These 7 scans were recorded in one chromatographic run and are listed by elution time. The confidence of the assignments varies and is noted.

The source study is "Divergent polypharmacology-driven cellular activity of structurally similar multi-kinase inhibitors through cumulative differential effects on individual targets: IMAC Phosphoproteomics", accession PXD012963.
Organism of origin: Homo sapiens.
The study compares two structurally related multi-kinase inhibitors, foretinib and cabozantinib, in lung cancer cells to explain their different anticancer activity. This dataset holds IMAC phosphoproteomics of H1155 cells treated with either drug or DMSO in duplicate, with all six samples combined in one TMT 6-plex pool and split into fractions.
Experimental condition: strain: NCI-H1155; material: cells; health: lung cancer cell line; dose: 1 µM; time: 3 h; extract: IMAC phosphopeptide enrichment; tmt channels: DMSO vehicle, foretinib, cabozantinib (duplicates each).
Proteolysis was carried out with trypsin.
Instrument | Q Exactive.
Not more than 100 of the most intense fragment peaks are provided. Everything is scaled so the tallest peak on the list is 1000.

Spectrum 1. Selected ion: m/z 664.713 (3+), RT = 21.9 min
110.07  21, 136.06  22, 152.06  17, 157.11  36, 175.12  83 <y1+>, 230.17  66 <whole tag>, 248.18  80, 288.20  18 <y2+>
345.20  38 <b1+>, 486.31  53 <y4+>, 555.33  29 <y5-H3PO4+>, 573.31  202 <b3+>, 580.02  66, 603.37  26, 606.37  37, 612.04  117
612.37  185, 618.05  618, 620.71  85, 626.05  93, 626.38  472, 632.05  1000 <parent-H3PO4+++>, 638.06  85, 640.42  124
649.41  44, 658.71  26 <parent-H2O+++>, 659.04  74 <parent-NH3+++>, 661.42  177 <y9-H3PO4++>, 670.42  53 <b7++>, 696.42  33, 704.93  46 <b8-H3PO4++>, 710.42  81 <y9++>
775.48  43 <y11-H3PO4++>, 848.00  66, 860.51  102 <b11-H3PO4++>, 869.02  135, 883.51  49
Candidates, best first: {"(tmt)-DLDK(tmt)PRRS(ph)PTLR": "very strong"}
Chemical formula: C77[13C]8H149N24[15N]2O26P
Stretches of unproven order: L2-D3, K4-R7, P9-T10

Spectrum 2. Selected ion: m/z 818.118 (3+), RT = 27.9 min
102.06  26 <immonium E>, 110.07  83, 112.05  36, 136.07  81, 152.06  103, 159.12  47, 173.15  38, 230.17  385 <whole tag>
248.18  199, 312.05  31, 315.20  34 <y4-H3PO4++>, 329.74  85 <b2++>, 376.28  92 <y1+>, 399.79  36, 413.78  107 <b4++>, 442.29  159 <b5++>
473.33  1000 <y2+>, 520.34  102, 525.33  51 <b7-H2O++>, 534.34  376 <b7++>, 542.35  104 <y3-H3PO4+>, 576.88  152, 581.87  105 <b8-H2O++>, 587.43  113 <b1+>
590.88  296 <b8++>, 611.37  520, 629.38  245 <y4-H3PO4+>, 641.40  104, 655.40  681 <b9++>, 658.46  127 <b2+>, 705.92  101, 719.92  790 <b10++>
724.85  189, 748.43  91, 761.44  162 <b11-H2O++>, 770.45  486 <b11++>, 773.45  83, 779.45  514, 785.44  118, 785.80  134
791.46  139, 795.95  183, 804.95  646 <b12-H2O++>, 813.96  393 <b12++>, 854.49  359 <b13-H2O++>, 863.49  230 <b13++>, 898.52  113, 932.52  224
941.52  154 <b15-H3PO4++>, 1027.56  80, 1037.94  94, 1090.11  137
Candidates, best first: {"(tmt)-K(tmt)APAGPSLEETSVSS(ph)PK(tmt)": "strong"}
Chemical formula: C96[13C]12H182N22[15N]3O36P
Stretches of unproven order: P3-A4, P6-S7, S14-S15

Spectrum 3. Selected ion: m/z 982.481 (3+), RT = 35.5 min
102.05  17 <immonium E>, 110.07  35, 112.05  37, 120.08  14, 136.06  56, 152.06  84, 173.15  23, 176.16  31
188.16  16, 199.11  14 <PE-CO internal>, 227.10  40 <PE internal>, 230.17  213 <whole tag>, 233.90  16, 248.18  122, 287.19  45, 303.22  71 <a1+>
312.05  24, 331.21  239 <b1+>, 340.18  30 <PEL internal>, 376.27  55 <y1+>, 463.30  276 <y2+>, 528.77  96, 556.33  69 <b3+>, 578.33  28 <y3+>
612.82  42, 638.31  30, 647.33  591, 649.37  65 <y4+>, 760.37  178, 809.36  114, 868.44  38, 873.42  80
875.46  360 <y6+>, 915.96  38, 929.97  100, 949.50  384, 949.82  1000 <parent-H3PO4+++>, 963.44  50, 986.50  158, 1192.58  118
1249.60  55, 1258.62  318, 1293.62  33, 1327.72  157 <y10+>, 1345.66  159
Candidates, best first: {"[+229.1629]-TPQPC[+58.0055]SRPAS[+79.9663]PEPELLPEADSK[+229.1629]": "moderate", "[+229.1629]-TPQPC[+58.0055]S[+79.9663]RPASPEPELLPEADSK[+229.1629]": "very weak"}
Positional isomers that this scan does not fully resolve.

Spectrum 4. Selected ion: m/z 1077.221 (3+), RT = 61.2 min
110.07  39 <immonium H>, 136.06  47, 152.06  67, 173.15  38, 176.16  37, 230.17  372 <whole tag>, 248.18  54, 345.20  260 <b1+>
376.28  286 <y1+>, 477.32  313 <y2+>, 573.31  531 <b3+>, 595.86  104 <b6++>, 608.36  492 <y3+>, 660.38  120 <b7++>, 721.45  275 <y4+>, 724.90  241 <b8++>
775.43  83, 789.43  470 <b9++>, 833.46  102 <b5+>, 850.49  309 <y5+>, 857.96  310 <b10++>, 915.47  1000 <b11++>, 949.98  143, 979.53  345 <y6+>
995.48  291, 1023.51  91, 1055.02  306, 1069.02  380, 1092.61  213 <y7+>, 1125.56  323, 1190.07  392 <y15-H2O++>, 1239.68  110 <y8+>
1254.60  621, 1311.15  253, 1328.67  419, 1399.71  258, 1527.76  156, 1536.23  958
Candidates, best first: {"[+229.1629]-DIDFLK[+229.1629]EEEHDC[+58.0055]FLEEIMTK[+229.1629]": "strong"}

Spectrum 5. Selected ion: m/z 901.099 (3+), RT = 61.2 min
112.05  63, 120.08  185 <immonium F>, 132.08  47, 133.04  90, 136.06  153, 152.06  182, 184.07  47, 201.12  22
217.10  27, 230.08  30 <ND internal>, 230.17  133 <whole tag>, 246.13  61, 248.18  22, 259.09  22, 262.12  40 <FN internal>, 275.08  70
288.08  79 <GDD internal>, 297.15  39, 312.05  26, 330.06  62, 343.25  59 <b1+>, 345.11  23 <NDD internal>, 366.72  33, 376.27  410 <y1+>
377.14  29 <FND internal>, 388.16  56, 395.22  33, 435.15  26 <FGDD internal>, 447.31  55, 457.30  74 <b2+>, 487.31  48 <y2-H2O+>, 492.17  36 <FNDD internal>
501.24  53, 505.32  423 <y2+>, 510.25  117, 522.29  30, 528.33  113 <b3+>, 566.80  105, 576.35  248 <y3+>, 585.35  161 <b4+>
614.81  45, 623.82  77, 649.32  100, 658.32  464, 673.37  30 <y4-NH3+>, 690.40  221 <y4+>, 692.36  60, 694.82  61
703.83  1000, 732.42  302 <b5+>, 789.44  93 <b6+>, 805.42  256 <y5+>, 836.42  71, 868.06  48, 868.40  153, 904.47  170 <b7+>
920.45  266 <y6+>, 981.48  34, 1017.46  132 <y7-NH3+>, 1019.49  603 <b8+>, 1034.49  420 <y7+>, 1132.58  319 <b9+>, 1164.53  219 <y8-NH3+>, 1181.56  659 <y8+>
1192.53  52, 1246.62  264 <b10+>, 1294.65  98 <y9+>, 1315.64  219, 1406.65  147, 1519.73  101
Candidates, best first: {"[+229.1629]-INAGFGDDLNC[+58.0055]IFNDDNAEK[+229.1629]": "strong"}

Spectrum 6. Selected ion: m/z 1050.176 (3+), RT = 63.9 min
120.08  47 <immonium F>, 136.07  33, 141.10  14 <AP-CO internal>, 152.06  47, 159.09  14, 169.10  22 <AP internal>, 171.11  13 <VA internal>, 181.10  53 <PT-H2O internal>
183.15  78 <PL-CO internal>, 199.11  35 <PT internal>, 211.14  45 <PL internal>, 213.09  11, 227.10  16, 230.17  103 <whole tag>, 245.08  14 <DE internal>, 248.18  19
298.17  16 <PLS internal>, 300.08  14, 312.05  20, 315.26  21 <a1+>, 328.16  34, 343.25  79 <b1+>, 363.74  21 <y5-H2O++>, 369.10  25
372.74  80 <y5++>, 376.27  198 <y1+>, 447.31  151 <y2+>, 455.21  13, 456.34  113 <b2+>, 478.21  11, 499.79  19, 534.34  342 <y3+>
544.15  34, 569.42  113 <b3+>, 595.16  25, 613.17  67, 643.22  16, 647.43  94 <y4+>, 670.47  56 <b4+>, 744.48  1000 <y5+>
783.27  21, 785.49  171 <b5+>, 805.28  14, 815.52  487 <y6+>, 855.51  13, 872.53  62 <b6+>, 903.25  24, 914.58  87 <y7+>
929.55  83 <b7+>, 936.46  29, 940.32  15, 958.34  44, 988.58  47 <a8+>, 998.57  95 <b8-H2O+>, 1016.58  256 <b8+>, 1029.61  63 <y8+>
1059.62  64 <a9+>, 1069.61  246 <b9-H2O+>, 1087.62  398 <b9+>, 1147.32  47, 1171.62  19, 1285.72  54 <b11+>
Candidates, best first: {"[+229.1629]-LILTDSGSAPTFC[+58.0055]S[+79.9663]DDEDVAPLSAK[+229.1629]": "strong"}

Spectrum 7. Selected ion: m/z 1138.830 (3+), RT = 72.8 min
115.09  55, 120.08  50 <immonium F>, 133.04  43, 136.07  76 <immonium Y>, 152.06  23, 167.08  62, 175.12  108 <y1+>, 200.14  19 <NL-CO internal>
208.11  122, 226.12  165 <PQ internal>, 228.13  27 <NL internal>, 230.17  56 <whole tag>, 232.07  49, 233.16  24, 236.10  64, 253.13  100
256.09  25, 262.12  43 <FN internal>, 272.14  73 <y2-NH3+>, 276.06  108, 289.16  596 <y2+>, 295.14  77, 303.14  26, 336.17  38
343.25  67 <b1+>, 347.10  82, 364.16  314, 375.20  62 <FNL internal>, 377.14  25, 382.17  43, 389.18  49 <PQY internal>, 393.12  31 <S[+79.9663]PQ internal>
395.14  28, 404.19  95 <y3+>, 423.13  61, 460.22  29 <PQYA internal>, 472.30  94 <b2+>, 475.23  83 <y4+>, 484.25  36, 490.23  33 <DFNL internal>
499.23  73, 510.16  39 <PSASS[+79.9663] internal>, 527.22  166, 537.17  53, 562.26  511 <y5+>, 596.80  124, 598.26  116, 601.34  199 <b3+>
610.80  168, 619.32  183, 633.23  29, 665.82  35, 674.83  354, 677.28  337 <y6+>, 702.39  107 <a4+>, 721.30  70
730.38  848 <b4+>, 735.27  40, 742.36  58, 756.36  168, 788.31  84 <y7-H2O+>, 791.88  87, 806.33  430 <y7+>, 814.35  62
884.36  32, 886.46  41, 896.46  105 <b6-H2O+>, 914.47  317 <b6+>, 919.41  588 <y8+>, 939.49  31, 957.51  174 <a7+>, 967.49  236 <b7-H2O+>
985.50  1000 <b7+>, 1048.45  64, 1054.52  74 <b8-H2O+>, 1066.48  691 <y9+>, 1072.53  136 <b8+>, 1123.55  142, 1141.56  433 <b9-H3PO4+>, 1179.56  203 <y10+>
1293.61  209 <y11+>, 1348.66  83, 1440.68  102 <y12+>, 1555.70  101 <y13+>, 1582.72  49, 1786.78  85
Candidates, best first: {"[+229.1629]-LEEEPSASS[+79.9663]PQYAC[+58.0055]DFNLFLEDSADNR": "strong"}